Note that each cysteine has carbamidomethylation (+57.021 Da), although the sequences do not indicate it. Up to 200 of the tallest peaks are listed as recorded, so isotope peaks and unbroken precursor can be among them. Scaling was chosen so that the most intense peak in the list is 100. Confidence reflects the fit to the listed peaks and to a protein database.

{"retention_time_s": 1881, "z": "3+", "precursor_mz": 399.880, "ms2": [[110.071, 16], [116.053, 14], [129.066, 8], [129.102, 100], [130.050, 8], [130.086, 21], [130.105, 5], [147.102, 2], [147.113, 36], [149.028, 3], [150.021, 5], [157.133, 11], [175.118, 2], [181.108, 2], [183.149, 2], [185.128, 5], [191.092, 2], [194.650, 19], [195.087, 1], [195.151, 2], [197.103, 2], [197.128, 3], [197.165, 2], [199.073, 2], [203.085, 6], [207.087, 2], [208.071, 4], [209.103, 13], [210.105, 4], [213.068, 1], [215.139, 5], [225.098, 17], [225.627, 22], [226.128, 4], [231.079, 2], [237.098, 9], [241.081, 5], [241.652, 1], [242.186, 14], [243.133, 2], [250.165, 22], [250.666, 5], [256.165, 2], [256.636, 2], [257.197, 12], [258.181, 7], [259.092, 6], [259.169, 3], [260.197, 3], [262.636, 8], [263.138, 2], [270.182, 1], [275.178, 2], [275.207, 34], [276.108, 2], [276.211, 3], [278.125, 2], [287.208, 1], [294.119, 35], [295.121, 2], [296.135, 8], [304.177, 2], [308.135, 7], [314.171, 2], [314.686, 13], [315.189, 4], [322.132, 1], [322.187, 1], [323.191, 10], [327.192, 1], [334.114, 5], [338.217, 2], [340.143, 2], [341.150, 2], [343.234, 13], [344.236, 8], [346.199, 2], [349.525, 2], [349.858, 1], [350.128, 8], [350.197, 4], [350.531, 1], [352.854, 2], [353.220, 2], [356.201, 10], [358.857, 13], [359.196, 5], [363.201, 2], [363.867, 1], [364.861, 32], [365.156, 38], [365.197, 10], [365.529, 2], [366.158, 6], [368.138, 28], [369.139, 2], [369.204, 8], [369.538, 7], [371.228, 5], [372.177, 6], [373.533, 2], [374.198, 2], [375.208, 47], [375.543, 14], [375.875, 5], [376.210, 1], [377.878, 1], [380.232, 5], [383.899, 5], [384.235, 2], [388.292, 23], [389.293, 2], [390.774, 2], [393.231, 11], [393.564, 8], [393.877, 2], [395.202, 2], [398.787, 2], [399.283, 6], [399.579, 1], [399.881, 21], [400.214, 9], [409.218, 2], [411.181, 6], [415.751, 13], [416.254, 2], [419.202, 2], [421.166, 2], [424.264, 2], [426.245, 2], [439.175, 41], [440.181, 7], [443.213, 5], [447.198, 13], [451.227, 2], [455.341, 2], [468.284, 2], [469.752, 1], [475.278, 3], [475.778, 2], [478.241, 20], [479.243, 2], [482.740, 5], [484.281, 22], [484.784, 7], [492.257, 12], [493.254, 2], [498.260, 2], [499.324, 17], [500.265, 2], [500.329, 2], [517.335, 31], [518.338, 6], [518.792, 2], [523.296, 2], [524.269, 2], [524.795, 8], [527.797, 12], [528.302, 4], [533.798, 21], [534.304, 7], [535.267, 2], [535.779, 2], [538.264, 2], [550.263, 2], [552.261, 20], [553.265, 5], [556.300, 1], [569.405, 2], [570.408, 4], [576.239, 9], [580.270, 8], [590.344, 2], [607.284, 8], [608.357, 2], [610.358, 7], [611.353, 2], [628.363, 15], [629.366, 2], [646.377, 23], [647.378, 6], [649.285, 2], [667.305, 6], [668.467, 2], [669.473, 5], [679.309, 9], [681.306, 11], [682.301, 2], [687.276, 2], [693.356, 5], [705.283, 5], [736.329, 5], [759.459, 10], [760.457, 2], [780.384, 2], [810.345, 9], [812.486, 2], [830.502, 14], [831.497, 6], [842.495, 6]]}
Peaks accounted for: 129.102: y1-H2O, 439.175: b4, 147.113: y1, 275.207: y2, 517.335: y4, 368.138: b3, 388.292: y3, 646.377: y5, 484.281: y8 2+, 250.165: y4-H2O 2+, 130.086: y1-NH3, 399.881: prec 3+, 552.261: b5, 194.650: y3 2+, 499.324: y4-H2O, 110.071: Imm-H, 628.363: y5-H2O, 830.502: y7, 314.686: y5-H2O 2+, 415.751: y7 2+, 257.197: y2-H2O, 681.306: b6, 759.459: y6, 323.191: y8 3+, 400.214: prec 3+ iso1, 810.345: b7, 350.128: b3-H2O, 440.181: b4 iso1, 484.784: y8 2+ iso1, 258.181: y2-NH3, 411.181: a4, 647.378: y5 iso1, 518.338: y4 iso1, 372.177: int. LEE, 203.085: a2, 250.666: y4-H2O 2+ iso1, 443.213: int. ALEE, 130.105: y1-H2O iso1, 371.228: y6-H2O 2+, 380.232: y6 2+, 553.265: b5 iso1, 315.189: y5-H2O 2+ iso1, 259.169: y4 2+, 276.211: y2 iso1, 475.278: y8-H2O 2+, 629.366: y5-H2O iso1, 340.143: a3, 416.254: y7 2+ iso1, 500.329: y4-H2O iso1, 389.293: y3 iso1, 451.227: int. HALE, 421.166: b4-H2O, 369.139: b3 iso1, 812.486: y7-H2O, 195.151: y3 2+ iso1, 760.457: y6 iso1, 393.877: prec-H2O 3+, 314.171: int. ALE, 231.079: b2, 475.778: y8-H2O 2+ iso1, 341.150: b6 2+, 322.187: int. HAL, 213.068: b2-H2O
Peptide: [+42.0106]-MGHALEEIKK, 99%
Modified residues: acetylation on the N-terminus
Share of listed intensity explained: 48%
Taxon: Homo sapiens

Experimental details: This sample is of Homo sapiens origin. Cleaved with trypsin. Fragmented using HCD.